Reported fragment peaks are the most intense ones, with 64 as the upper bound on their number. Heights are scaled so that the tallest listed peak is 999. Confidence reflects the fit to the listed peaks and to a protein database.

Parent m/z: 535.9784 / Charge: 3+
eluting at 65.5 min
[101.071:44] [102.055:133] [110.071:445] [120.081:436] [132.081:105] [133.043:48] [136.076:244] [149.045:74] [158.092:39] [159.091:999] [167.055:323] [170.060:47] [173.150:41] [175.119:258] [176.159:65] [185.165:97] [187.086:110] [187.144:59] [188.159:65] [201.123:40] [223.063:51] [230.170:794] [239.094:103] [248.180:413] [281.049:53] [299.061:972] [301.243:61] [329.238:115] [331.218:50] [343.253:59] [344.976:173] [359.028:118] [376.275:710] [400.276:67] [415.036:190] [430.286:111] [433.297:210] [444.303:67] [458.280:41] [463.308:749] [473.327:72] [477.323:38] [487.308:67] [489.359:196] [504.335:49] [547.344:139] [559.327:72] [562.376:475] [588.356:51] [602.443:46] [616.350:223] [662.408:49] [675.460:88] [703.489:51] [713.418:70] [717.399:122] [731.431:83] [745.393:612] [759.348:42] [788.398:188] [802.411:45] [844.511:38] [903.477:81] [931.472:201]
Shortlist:
1. (+229.16)-VTGEEWLVSK(+229.16) - 0.99
Modified residues: a TMT 6/10/11-plex tag on the N-terminus and a TMT 6/10/11-plex tag on K10; Molecular formula: C68[13C]8H122N14[15N]2O21; Monoisotopic mass: 1604.9180 Da; Protein's organism: Oreochromis niloticus
Assignments:
159.091 immonium W
230.170 intact tag
463.308 y2
376.275 y1
745.393 b5
562.376 y3
616.350 b4
931.472 b6
102.055 immonium E
717.399 a5
329.238 b1
430.286 b2
675.460 y4
903.477 a6
487.308 b3
301.243 a1
588.356 a4
844.511 y5-NH3

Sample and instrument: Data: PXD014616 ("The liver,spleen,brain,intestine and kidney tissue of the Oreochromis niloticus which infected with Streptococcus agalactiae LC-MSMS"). The analysed material came from Oreochromis niloticus niloticus. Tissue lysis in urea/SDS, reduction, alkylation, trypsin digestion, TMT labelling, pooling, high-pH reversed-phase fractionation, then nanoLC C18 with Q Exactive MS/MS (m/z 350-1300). Sample details: fraction: 10. Protease used: trypsin. Peptides were fragmented with HCD and the spectra were recorded on Q Exactive.